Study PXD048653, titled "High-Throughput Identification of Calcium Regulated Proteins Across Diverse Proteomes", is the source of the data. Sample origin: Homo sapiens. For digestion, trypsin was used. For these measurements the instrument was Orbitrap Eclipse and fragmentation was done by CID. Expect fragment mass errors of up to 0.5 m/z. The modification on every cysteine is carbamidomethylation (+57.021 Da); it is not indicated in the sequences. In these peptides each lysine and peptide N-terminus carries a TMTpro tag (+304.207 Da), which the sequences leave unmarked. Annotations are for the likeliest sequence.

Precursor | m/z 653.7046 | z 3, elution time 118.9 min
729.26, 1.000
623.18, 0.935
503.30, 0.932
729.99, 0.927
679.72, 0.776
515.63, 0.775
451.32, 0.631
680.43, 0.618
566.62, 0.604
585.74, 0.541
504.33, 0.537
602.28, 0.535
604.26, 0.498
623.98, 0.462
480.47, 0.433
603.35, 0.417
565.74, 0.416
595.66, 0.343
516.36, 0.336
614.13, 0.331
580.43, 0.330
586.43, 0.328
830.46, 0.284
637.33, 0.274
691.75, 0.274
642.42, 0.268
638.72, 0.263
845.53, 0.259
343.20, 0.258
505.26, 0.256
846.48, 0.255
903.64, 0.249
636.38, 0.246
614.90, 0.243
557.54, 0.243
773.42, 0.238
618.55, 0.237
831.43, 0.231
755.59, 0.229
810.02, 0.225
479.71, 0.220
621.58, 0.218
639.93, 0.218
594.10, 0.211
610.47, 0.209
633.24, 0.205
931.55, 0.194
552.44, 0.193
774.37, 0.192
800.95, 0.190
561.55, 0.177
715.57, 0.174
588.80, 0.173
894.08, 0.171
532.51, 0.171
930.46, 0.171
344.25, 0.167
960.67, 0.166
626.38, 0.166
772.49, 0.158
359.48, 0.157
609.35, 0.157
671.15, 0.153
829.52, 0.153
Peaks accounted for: 343.20 -> y3 +PAR | 503.30 -> y4 +C | 602.28 -> y5 +V | 772.49 -> y7 +GL | 829.52 -> y8 +G | 930.46 -> y9 +T | 845.53 -> b5 | 565.74 -> b8^2 +LAT | 623.18 -> b10^2 +GG | 679.72 -> b11^2 +L | 729.26 -> b12^2 +V
Top hit: LLDAQLATGGLVCPAR
How sure: strong, 90%
Formula: C79[13C]7H148N22[15N]2O25S; Bonds covered: 8 of 15; Protein match: Epiplakin (EPPK1, P58107); Location: 394-409; Protein's organism: Homo sapiens; Neutral mass: 1958.092 Da